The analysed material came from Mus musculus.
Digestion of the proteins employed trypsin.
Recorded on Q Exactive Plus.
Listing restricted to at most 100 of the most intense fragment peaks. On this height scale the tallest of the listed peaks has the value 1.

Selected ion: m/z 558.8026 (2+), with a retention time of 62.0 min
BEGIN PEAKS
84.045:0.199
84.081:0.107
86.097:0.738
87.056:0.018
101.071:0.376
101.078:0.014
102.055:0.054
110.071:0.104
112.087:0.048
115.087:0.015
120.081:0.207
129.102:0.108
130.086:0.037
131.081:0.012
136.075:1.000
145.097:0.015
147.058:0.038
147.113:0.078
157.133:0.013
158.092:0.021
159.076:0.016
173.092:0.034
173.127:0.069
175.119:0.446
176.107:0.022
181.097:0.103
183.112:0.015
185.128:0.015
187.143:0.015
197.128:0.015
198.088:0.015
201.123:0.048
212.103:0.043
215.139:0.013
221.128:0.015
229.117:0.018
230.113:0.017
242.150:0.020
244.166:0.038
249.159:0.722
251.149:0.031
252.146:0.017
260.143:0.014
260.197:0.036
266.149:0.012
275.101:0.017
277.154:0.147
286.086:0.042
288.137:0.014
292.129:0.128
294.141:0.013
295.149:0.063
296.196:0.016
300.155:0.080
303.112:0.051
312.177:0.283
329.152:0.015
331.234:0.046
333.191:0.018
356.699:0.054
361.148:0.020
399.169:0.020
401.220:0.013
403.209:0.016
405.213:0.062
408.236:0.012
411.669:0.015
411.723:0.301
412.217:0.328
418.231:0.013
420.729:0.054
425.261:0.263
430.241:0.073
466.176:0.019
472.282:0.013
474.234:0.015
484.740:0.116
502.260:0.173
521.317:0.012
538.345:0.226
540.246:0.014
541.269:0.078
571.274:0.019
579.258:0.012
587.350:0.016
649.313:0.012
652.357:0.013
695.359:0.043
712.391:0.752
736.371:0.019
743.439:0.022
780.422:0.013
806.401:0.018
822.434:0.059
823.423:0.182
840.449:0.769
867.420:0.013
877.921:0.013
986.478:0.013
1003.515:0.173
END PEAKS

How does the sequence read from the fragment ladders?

The precursor sits at m/z 558.8026 with charge 2+, so the neutral mass is 1115.591 Da.

y series (read from the C-terminus; start 19.018, water plus a proton):
y1 175.119: +156.101 = R
y2 312.177: +137.058 = H
y3 425.261: +113.084 = L/I
y4 538.345: +113.084 = L/I
y(n) 712.391: +174.046 = a mass that would fit S + S
y(n) 840.449: +128.058 = Q
y(n) 1003.515: +163.066 = Y
From: last y ion; to: whole peptide (MH+); difference: 113.08 = L/I

From a start of one proton (1.007), the b ions read from the N-terminal end:
b2 277.154: +276.147 = a gap that fits L/I + Y (order open)
b3 405.213: +128.059 = Q
b(n) 579.258: +174.045 = a mass that would fit S + S

The steps fix LYQ[174.045]LLHR, where a mass stands for residues that they leave open. L = Leu or Ile.

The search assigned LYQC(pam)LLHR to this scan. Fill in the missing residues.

174.045 Da is C(pam), whose residues add up to 174.046.
Total: 1115.591 Da calculated, 1115.591 Da from the precursor.

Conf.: strong
Peak annotations: 175.119 is y1, 312.177 is y2, 425.261 is y3, 538.345 is y4, 712.391 is y5, 356.699 is y5^2, 840.449 is y6, 420.729 is y6^2, 1003.515 is y7, 502.260 is y7^2, 277.154 is b2, 405.213 is b3, 579.258 is b4, 158.092 is y1-NH3, 295.149 is y2-NH3, 408.236 is y3-NH3, 521.317 is y4-NH3, 695.359 is y5-NH3, 823.423 is y6-NH3, 412.217 is y6-NH3^2, 986.478 is y7-NH3, 249.159 is a2, 251.149 is internal-LH, 260.143 is internal-C(pam)L-CO, 288.137 is internal-C(pam)L, 292.129 is internal-YQ, 303.112 is internal-QC(pam), 401.220 is internal-C(pam)LL, 466.176 is internal-YQC(pam), 84.045 is immonium Q-NH3, 86.097 is immonium L/I, 101.071 is immonium Q, 110.071 is immonium H, 112.087 is immonium R-NH3, 136.075 is immonium Y